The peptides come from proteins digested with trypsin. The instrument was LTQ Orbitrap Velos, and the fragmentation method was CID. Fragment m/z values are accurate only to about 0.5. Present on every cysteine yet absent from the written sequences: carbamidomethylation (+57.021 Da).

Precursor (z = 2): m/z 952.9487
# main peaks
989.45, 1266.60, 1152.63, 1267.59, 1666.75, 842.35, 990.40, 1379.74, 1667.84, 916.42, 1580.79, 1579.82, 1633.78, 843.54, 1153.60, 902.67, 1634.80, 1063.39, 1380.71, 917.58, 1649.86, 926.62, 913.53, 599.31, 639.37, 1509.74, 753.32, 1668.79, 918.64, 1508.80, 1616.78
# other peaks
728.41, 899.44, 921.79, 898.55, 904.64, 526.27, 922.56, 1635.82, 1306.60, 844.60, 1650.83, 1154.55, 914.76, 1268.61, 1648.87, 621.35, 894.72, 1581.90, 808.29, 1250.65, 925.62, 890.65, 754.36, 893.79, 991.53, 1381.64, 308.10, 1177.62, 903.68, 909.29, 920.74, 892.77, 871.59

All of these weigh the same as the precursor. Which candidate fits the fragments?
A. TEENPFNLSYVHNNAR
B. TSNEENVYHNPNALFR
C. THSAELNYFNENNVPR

The peptide is THSAELNYFNENNVPR (C). Number of matched b and y ions: 1 for A, 1 for B and 19 for C.

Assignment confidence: confident
Fragment matches:
  308.10 b3-H2O
  526.27 b5
  599.31 y5
  621.35 b6-H2O
  639.37 b6
  728.41 y6
  753.32 b7
  754.36 b7 M+1
  842.35 y7
  843.54 y7 M+1
  898.55 b8-H2O
  899.44 b8-NH3
  902.67 y15^2
  916.42 b8
  917.58 b8 M+1
  989.45 y8
  990.40 y8 M+1
  1063.39 b9
  1152.63 y9
  1153.60 y9 M+1
  1177.62 b10
  1266.60 y10
  1267.59 y10 M+1
  1306.60 b11
  1379.74 y11
  1380.71 y11 M+1
  1508.80 y12
  1509.74 y12 M+1
  1579.82 y13
  1580.79 y13 M+1
  1616.78 b14-NH3
  1633.78 b14
  1634.80 b14 M+1
  1648.87 y14-H2O
  1666.75 y14
  1667.84 y14 M+1